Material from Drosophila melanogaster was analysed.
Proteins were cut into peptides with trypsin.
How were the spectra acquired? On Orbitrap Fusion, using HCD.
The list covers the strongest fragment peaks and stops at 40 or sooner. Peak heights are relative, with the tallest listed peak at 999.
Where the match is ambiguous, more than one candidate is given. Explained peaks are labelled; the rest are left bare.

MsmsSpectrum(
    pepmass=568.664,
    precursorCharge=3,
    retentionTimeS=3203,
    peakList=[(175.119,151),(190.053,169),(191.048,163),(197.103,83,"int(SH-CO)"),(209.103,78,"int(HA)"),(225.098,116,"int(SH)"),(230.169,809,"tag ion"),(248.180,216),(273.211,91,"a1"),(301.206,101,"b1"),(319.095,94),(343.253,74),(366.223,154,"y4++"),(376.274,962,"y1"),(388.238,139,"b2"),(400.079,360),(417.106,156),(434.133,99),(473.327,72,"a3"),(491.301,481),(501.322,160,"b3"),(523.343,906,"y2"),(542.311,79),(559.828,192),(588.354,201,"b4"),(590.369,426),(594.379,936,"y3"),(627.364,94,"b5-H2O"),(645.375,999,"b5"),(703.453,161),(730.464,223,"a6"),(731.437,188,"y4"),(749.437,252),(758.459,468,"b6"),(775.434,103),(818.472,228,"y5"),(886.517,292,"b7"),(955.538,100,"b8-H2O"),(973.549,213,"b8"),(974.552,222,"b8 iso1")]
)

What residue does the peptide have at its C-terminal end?
Lysine, i.e. K.

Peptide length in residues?
12 residues.

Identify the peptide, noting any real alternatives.
[TMT6plex]-ASLSGIQSHAFK[TMT6plex] (prob. 0.99)

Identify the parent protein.
Chaoptin (chp, P12024), residues 462 to 473; number of other genes with the same peptide: 1.

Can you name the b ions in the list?
b1, b2, b3, b4, b5, b6, b7 and b8.